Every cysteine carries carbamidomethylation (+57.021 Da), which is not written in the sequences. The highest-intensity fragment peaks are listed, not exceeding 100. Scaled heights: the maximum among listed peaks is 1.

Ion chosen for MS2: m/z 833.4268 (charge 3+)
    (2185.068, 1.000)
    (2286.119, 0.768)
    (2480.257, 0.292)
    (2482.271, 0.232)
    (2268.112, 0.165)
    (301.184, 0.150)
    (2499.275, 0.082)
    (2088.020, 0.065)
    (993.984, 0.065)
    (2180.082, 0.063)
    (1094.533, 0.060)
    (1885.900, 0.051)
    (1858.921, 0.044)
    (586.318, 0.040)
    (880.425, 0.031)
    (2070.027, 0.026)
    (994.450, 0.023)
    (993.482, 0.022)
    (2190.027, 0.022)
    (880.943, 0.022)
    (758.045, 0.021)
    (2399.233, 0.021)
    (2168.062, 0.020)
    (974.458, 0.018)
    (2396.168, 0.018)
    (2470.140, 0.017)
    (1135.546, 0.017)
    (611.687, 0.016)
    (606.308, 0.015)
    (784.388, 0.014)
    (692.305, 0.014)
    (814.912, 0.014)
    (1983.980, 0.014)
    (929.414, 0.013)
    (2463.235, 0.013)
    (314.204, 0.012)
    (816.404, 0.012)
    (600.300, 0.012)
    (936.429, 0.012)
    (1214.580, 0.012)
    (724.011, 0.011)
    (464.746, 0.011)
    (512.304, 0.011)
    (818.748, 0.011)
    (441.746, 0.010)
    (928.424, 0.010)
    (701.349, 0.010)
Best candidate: VLTPTQVMNRPSSISWDGLDPGK
Confidence: secure, 99%
Also possible: none
Calculated monoisotopic mass: 2497.2635 Da
Backbone bonds with an ion: 12 of 22
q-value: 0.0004
Protein match: Phosphatidylethanolamine-binding protein 1 (Pebp1, P70296)
Residues: 40-62
Stretches of unproven order: N9-I14, S15-W16, G18-D20, P21-K23
Identified fragments:
* 301.184 = y3
* 314.204 = b3
* 512.304 = b5
* 586.318 = y6
* 701.349 = y7
* 814.912 = y15 2+
* 880.425 = y16 2+
* 974.458 = y9
* 993.984 = y18 2+
* 1858.921 = y17
* 2070.027 = y19-H2O
* 2088.020 = y19
* 2168.062 = y20-NH3
* 2180.082 = b20-H2O
* 2185.068 = y20
* 2268.112 = y21-H2O
* 2286.119 = y21
* 2399.233 = y22

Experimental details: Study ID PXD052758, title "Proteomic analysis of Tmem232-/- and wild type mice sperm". Sample species: Mus musculus. The sample: material: sperm from caudal epididymis; time: 8 weeks old; multiplexed genotypes: Tmem232 knockout and wild type. The digest was prepared with trypsin. Note that the instrument was timsTOF Pro. Peaks come from MaxQuant's processed lists, in which most multiply charged fragments are given as 1+.